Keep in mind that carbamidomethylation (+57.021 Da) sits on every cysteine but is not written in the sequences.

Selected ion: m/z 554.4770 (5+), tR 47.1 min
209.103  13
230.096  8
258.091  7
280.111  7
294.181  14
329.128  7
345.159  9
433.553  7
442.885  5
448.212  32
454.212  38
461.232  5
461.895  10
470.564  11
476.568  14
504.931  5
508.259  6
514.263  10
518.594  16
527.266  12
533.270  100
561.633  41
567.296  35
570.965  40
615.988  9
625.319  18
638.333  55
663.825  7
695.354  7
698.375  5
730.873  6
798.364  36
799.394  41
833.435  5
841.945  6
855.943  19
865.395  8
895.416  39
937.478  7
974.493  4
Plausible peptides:
- HAGSLTNHRQSHTLGIYPCAICFK (confidence 0.99)
Elemental formula: C120H186N38O34S2
Error: +1.8 ppm
Explained intensity: 74%
Precursor neutral mass: 2767.349 Da
Residues whose order the peaks leave open: H1-A2, G3-R9, Q10-S11, A20-I21, F23-K24
Ions assigned:
ion	m/z
y2	294.181
y3	454.212
y5	638.333
y6	798.364
y7	895.416
y7++	448.212
y13+++	527.266
b2	209.103
b9	974.493
b12++	663.825
b12+++	442.885
b13+++	476.568
b14+++	514.263
b15++	799.394
b15+++	533.270
b16++	855.943
b16+++	570.965
b17++	937.478
b17+++	625.319
PC-CO internal	230.096
PC internal	258.091
PCA internal	329.128
CAI internal	345.159

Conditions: organism=Homo sapiens. Sample conditions: strain: U2OS; treatment: hydroxyurea; time: 24 h; extract: His10-SUMO-2 conjugate purification (denaturing). The protein sample was treated with trypsin for digestion. Fragmentation mode: HCD.